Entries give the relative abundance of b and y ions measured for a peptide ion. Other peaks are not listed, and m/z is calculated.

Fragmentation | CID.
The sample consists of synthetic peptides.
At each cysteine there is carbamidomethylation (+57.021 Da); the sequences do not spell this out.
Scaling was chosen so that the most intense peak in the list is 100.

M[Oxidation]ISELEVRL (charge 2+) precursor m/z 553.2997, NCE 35
261.127 28 b2
288.203 22 y2
348.159 11 b3
387.271 23 y3
477.201 9 b4
487.752 76 b8 2+
516.314 27 y4
590.285 9 b5
629.398 23 y5
719.328 9 b6
758.441 21 y6
818.396 9 b7
845.473 100 y7
958.557 2 y8

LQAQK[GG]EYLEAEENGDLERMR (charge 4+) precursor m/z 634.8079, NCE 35
242.150 9 b2
313.187 4 b3
330.831 1 y8 3+
342.195 1 b5 2+
352.697 4 y5 2+
373.845 2 y9 3+
406.717 3 b6 2+
410.211 2 y6 2+
416.859 2 y10 3+
438.721 4 y7 2+
440.538 2 y11 3+
441.246 7 b4
462.261 3 y3
483.553 2 y12 3+
488.248 8 b7 2+
495.743 8 y8 2+
521.247 7 y13 3+
544.790 9 b8 2+
560.264 14 y9 2+
575.602 8 y14 3+
591.303 6 y4
609.312 16 b9 2+
618.616 9 y15 3+
624.786 34 y10 2+
644.830 3 b10 2+
660.304 48 y11 2+
683.383 6 b5
699.329 14 y16 3+
704.387 3 y5
709.352 5 b11 2+
724.825 100 y12 2+
742.015 8 y17 3+
744.357 2 b18 3+
765.694 76 y18 3+
773.873 4 b12 2+
781.367 31 y13 2+
808.380 6 y19 3+
812.426 9 b6
819.414 3 y6
830.894 4 b13 2+
859.405 3 b14 2+
862.899 19 y14 2+
927.420 5 y15 2+
975.489 6 b7
1048.489 4 y16 2+
1088.573 2 b8

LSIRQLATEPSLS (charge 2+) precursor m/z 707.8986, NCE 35
403.219 61 y4
470.309 3 b4
506.793 2 b9 2+
532.261 12 y5
555.319 4 b10 2+
598.367 15 b5
607.841 2 y11 2+
633.309 11 y6
651.357 4 y12 2+
655.377 34 b12 2+
782.488 23 b7
817.430 2 y8
883.536 25 b8
945.489 2 y9
1012.579 100 b9
1196.663 3 b11

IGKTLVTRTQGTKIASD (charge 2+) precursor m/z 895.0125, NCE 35
299.208 2 b3
400.255 6 b4
405.198 1 y4
410.214 3 y8 2+
460.738 1 y9 2+
513.340 6 b5
533.293 3 y5
538.788 2 y10 2+
549.835 3 b10 2+
612.408 8 b6
628.870 11 b12 2+
634.341 4 y6
638.846 7 y12 2+
691.362 11 y7
692.917 39 b13 2+
695.388 9 y13 2+
713.456 10 b7
745.912 6 y14 2+
749.459 82 b14 2+
784.978 73 b15 2+
809.960 15 y15 2+
819.421 17 y8
828.494 100 b16 2+
838.471 16 y16 2+
869.557 17 b8
920.468 6 y9
970.604 7 b9
1076.569 6 y10
1098.663 19 b10
1155.684 8 b11
1177.617 12 y11
1256.732 12 b12
1276.686 11 y12
1384.827 2 b13
1389.770 6 y13
1490.817 3 y14
1497.911 2 b14

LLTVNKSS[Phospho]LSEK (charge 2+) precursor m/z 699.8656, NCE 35
227.175 83 b2
276.155 4 y2
328.223 18 b3
363.187 39 y3
365.655 4 y6 2+
427.292 17 b4
429.702 8 y7 2+
462.234 2 b8 2+
476.271 34 y4
486.724 10 y8 2+
518.776 9 b9 2+
536.258 14 y9 2+
541.334 18 b5
562.292 2 b10 2+
586.782 100 y10 2+
626.813 10 b11 2+
643.270 83 y5
669.429 35 b6
730.302 11 y6
756.461 15 b7
858.397 21 y7
923.460 3 b8
972.440 62 y8
1036.544 12 b9
1071.508 24 y9
1123.576 4 b10
1172.556 29 y10
1252.618 12 b11
1285.640 1 y11

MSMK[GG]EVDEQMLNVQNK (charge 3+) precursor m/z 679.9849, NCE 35
219.080 5 b2
261.156 21 y2
296.633 1 b4 2+
301.666 1 y5 2+
350.120 3 b3
358.208 5 y6 2+
361.154 1 b5 2+
389.214 28 y3
410.688 2 b6 2+
423.729 10 y7 2+
468.202 6 b7 2+
488.283 44 y4
532.723 7 b8 2+
552.279 8 y9 2+
592.258 11 b4
596.752 42 b9 2+
602.326 100 y5
609.793 11 y10 2+
659.327 16 y11 2+
662.273 63 b10 2+
715.410 91 y6
718.815 35 b11 2+
721.301 15 b5
723.848 9 y12 2+
775.836 37 b12 2+
820.369 36 b6
825.370 45 b13 2+
844.917 21 y13 2+
846.450 48 y7
889.400 33 b14 2+
910.438 47 y14 2+
935.396 16 b7
946.421 7 b15 2+
953.953 25 y15 2+
974.509 11 y8
1064.439 10 b8
1103.551 2 y9
1192.497 10 b9
1218.578 2 y10
1323.538 5 b10
1436.622 3 b11

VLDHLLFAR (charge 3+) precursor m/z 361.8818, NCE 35
197.116 1 y3 2+
213.160 9 b2
246.156 2 y2
253.658 2 y4 2+
289.668 2 b5 2+
310.200 2 y5 2+
346.211 4 b6 2+
378.729 3 y6 2+
393.224 13 y3
436.243 100 y7 2+
465.246 2 b4
492.785 77 y8 2+
506.309 5 y4
578.330 2 b5
619.393 2 y5

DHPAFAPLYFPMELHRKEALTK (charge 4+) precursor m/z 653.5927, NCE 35
253.093 9 b2
368.674 14 b7 2+
425.216 4 b8 2+
484.938 32 y12 3+
506.748 20 b9 2+
533.961 32 y13 3+
548.335 2 y9 2+
568.251 3 b5
580.282 8 b10 2+
588.315 5 y14 3+
612.857 3 y10 2+
628.809 2 b11 2+
639.289 22 b6
641.651 2 b16 3+
658.361 17 y16 3+
678.377 5 y11 2+
682.040 3 y17 3+
726.903 80 y12 2+
727.363 100 b18 3+
731.063 2 y18 3+
736.341 3 b7
751.042 2 b19 3+
758.850 2 b13 2+
800.437 64 y13 2+
822.419 2 b21 3+
832.779 2 y21 3+
849.425 22 b8
881.969 75 y14 2+
938.511 10 y15 2+
987.037 21 y16 2+
1012.489 18 b9
1022.556 3 y17 2+
1096.090 4 y18 2+
1159.557 3 b10

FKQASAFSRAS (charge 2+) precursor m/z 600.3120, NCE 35
276.171 27 b2
333.188 3 y3
398.701 2 y8 2+
404.229 22 b3
420.220 10 y4
462.730 1 y9 2+
475.266 12 b4
512.272 11 b9 2+
526.778 22 y10 2+
547.791 31 b10 2+
562.298 6 b5
567.289 20 y5
633.336 7 b6
638.326 21 y6
725.358 41 y7
780.404 6 b7
796.395 68 y8
867.436 2 b8
924.453 100 y9

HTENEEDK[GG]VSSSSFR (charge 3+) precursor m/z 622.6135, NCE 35
239.114 2 b2
306.125 1 b5 2+
322.187 2 y2
368.156 2 b3
385.196 1 y7 2+
409.219 4 y3
482.199 3 b4
496.251 10 y4
506.265 10 y8 2+
549.228 10 b8 2+
563.778 7 y9 2+
583.283 23 y5
598.763 13 b9 2+
611.242 18 b5
628.299 1 y10 2+
642.279 4 b10 2+
670.315 100 y6
685.795 2 b11 2+
729.311 1 b12 2+
740.285 16 b6
749.842 2 y12 2+
769.384 29 y7
814.363 3 y13 2+
855.312 19 b7
864.887 8 y14 2+
1097.449 2 b8

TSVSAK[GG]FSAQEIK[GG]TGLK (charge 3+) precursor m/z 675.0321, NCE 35
260.197 1 y2
288.155 2 b3
317.218 2 y3
375.187 2 b4
387.248 4 y6 2+
418.266 8 y4
451.769 2 y7 2+
461.735 1 b8 2+
497.254 2 b9 2+
515.798 3 y8 2+
551.317 14 y9 2+
561.283 2 b10 2+
594.833 98 y10 2+
625.804 4 b11 2+
660.404 14 y5
668.367 3 y11 2+
682.346 1 b12 2+
688.362 4 b6
773.488 11 y6
789.436 27 y12 2+
803.415 4 b13 2+
824.954 22 y13 2+
835.431 71 b7
853.939 3 b14 2+
868.471 100 y14 2+
882.450 7 b15 2+
902.531 8 y7
918.005 55 y15 2+
922.463 2 b8
938.992 8 b16 2+
961.521 5 y16 2+
993.500 3 b9
1030.589 3 y8
1121.559 1 b10
1250.601 1 b11